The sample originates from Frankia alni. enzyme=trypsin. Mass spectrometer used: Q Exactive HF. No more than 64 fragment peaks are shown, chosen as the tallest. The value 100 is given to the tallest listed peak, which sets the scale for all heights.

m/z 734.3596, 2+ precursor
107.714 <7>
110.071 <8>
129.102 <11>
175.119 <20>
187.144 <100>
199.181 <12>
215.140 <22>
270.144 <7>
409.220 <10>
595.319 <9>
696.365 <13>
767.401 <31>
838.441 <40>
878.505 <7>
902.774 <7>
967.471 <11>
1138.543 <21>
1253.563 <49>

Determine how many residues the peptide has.
Length: 14 residues.

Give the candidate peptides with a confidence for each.
TIDGNEAATSVAYR
Confidence: almost certain
Lower-ranked matches: nothing close

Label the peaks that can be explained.
175.119 [y1 +R]; 409.220 [y3 +AY]; 595.319 [y5 +SV]; 696.365 [y6 +T]; 767.401 [y7 +A]; 838.441 [y8 +A]; 967.471 [y9 +E]; 1138.543 [y11 +GN]; 1253.563 [y12 +D]; 215.140 [b2 +TI]; 187.144 [a2]

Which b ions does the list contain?
b2.

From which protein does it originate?
Pyruvate-flavodoxin oxidoreductase (FRAAL3253, Q0RKQ8), residues 5 to 18.